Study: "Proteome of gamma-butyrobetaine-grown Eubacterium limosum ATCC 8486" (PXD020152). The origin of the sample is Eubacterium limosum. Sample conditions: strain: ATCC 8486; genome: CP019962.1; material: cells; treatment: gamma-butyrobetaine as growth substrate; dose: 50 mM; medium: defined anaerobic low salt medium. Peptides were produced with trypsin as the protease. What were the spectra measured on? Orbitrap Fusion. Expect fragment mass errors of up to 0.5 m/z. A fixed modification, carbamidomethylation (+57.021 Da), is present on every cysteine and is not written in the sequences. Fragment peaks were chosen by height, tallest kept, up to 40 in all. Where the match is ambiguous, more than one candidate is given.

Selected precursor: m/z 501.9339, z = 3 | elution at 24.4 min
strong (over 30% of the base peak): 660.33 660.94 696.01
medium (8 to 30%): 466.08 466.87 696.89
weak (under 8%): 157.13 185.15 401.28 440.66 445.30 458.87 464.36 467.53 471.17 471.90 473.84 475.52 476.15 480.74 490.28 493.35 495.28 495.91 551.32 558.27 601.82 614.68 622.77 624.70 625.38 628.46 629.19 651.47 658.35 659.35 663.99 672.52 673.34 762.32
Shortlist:
- LAAM[+15.9949]NADKDLNALK (medium)
- LASMNADKDLNALK (very low)
More than one sequence is compatible with the scan.
Measured neutral mass: 1502.780 Da
Peak assignments (top candidate): 660.33 y12++ | 696.01 y13++ | 185.15 b2 | 157.13 a2 | 624.70 y11++ | 401.28 y7++ | 558.27 y5 | 473.84 b9++ | 673.34 y6